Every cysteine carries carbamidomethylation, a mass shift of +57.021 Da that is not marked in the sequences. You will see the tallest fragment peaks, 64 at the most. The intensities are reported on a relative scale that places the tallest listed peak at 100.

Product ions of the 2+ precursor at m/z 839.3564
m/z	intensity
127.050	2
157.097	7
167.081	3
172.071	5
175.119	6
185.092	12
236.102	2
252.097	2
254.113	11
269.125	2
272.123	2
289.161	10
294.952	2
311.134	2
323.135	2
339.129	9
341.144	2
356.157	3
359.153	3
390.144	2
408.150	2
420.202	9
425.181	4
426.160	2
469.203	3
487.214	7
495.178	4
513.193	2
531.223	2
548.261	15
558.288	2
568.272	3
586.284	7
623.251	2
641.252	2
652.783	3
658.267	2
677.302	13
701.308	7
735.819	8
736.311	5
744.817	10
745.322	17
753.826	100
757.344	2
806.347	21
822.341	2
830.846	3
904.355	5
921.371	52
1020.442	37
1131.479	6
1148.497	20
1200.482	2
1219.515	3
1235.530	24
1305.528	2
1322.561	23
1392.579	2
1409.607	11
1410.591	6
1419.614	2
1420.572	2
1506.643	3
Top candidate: GNPSSSQVDEEQMNR
Assignment confidence: 99%
Also possible: -
Elemental formula: C64H104N22O29S
Monoisotopic mass: 1676.7060 Da
Matched intensity: 86%
Bond coverage: 13 of 14
Protein match: F-box/WD repeat-containing protein 7 (FBXW7, Q969H0)
Measured neutral mass: 1676.698 Da
Peak assignments: int(PS-CO) (157.097); int(PS-H2O) (167.081); b2 (172.071); y1 (175.119); int(PS) (185.092); b3-NH3 (252.097); int(PSS-H2O) (254.113); b3 (269.125); int(PSS) (272.123); y2 (289.161); b4-NH3 (339.129); b4 (356.157); int(PSSS) (359.153); y3 (420.202); b5-H2O (425.181); b5-NH3 (426.160); int(PSSSQ) (487.214); b6-NH3 (513.193); y4 (548.261); int(PSSSQV) (586.284); b7-NH3 (641.252); y11-H2O^2 (652.783); y5 (677.302); y13-H2O^2 (744.817); y13-H2O^2 isotope (745.322); y13^2 (753.826); b8 (757.344); y6 (806.347); parent-NH3^2 (830.846); y7 (921.371); y8 (1020.442); y9-NH3 (1131.479); y9 (1148.497); y10 (1235.530); y11-NH3 (1305.528); y11 (1322.561); y12-NH3 (1392.579); y12 (1409.607); y13 (1506.643)

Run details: In terms of species, the sample is from Homo sapiens. The enzyme used for digestion was trypsin. Precursors were fragmented using HCD.